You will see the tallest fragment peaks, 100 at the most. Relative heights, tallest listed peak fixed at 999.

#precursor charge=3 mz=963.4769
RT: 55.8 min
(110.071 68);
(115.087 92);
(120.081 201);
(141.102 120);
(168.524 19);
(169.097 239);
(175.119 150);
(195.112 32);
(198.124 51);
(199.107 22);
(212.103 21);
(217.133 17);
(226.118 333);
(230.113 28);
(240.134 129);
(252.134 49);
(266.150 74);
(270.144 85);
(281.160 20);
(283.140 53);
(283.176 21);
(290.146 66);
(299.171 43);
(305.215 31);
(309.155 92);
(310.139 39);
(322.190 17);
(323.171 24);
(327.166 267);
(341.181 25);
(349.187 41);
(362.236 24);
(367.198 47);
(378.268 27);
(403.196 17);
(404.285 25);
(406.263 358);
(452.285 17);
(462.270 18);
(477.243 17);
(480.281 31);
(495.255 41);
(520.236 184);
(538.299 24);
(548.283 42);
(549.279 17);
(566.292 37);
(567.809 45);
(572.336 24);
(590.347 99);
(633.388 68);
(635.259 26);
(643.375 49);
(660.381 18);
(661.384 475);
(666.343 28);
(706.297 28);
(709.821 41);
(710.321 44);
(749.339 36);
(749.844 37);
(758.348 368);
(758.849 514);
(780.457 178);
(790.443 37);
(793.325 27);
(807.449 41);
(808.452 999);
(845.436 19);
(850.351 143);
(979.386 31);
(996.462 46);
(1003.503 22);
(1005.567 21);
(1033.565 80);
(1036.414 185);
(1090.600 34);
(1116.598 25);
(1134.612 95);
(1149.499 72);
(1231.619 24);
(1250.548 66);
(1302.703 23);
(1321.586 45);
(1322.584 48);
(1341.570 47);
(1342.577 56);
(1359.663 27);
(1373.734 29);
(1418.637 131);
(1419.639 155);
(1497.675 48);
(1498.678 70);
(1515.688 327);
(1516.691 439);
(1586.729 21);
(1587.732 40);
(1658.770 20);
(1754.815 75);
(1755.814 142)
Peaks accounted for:
imm F 120.081
PA-CO internal 141.102
PA internal 169.097
y1 175.119
PP internal 195.112
PQ-CO internal 198.124
TP internal 199.107
QT-H2O internal 212.103
PQ internal 226.118
QT internal 230.113
PAA internal 240.134
TPA-H2O internal 252.134
APP internal 266.150
TPA internal 270.144
y2 290.146
intact tag 305.215
PQT-H2O internal 309.155
PQT internal 327.166
TPAA internal 341.181
PPAT internal 367.198
a1 378.268
PSAF internal 403.196
b1 406.263
PPATL internal 480.281
PQTPA internal 495.255
y4 520.236
PQTPAA internal 566.292
b3-H2O 572.336
b3 590.347
a4 633.388
y5 635.259
b4-H2O 643.375
b4 661.384
y6 706.297
y14 2+ 709.821
y14 2+ 13C 710.321
y15-H2O 2+ 749.339
y15-H2O 2+ 13C 749.844
y15 2+ 758.348
y15 2+ 13C 758.849
a5 780.457
b5-H2O 790.443
y7 793.325
b5 808.452
y8 850.351
y9 979.386
a7 1005.567
b7 1033.565
y10 1036.414
b8-H2O 1116.598
b8 1134.612
y11 1149.499
y12 1250.548
b10 1302.703
y13 1321.586
y13 13C 1322.584
b11 1373.734
y14 1418.637
y14 13C 1419.639
y15-H2O 1497.675
y15-H2O 13C 1498.678
y15 1515.688
y15 13C 1516.691
y16 1586.729
y18 1754.815
y18 13C 1755.814
Peptide matches:
#1 (tmtpro)-TPSAFPQTPAAPPATLGEGSADTEDR	very strong, 99%
Formula: C118[13C]7H195N31[15N]2O45
Precursor error: -2.5 ppm
Bonds covered: 21 of 25
Source protein: Histone-lysine N-methyltransferase EHMT1 (EHMT1, Q9H9B1)
Location: 164-189
Organism: Homo sapiens
Observed mass: 2887.409 Da

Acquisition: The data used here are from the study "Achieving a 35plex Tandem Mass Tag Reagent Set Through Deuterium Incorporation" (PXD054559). The sample under study is from Homo sapiens. The protease here was trypsin. The experiment used HCD for fragmentation.